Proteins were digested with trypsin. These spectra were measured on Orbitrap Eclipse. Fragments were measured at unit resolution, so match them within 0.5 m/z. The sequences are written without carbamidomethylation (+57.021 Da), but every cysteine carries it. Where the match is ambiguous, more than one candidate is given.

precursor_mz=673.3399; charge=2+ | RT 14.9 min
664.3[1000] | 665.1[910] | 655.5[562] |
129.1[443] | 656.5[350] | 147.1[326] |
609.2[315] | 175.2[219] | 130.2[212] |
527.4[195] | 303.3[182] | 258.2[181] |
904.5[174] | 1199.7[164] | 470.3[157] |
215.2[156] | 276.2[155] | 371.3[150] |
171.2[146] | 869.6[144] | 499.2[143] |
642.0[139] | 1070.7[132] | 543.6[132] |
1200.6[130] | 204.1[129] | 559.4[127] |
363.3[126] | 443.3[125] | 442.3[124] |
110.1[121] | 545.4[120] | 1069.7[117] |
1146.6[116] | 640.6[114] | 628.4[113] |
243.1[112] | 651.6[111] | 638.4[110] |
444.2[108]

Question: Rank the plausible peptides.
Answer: ELNDRLQNSEK
Confidence in the match: 99%

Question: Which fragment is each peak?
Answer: 129.1 (y1-18); 147.1 (y1); 215.2 (a2); 243.1 (b2); 258.2 (y2-18); 276.2 (y2); 303.3 (y5^2); 363.3 (y3); 371.3 (b6^2); 543.6 (y9-18^2); 609.2 (y10^2); 628.4 (b5); 664.3 (parent-18^2); 869.6 (b7); 1070.7 (b9); 1199.7 (b10); 1200.6 (b10 isotope)

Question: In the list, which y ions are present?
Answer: y1, y2, y3, y5 and y10.

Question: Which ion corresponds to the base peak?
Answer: The peak at m/z 664.3 belongs to parent-18^2, i.e. the whole peptide after loss of water.

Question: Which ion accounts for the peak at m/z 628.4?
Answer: What appears at m/z 628.4 is b5, namely the first 5 residues (ELNDR), charge 1+.